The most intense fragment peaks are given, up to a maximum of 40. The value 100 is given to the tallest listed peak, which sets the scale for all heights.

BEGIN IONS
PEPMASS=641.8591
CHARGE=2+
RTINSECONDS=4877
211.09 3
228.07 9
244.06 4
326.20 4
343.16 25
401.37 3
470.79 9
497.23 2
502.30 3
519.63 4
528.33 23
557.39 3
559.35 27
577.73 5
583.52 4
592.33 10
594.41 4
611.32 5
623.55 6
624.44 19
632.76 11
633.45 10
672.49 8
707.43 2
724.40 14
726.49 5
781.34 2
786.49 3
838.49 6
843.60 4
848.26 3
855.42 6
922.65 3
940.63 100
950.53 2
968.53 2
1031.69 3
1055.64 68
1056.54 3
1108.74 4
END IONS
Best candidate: VQDPGNLGTLIR - near certain
Calculated monoisotopic mass: 1281.7041 Da; Precursor mass error: -0.4 ppm; Share of listed intensity explained: 81%; Taxon: Staphylococcus aureus
Explained peaks: y9 at 940.63; y10 at 1055.64; y5 at 559.35; b3 at 343.16; y10++ at 528.33; b7 at 724.40; prec-H2O++ at 632.76; y11++ at 592.33; y9++ at 470.79; b2 at 228.07; y6 at 672.49; b6 at 611.32; b3-NH3 at 326.20; b11 at 1108.74; y8 at 843.60; b6-NH3 at 594.41; y7 at 786.49; y9-H2O at 922.65; y4 at 502.30; b2-NH3 at 211.09; y3 at 401.37; y10 iso1 at 1056.54; b8 at 781.34; b7-NH3 at 707.43; b5 at 497.23

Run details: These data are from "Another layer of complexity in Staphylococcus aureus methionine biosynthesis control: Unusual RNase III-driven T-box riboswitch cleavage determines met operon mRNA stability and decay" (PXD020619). Species: Staphylococcus aureus subsp. aureus str. Newman. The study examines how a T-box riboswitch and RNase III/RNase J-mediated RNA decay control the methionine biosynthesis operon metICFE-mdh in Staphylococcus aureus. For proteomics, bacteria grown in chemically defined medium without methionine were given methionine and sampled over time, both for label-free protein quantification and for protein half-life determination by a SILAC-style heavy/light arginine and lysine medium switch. The proteins had been digested by trypsin. Fragmentation by CID. Low-resolution MS/MS; allow 0.5 m/z on fragment masses.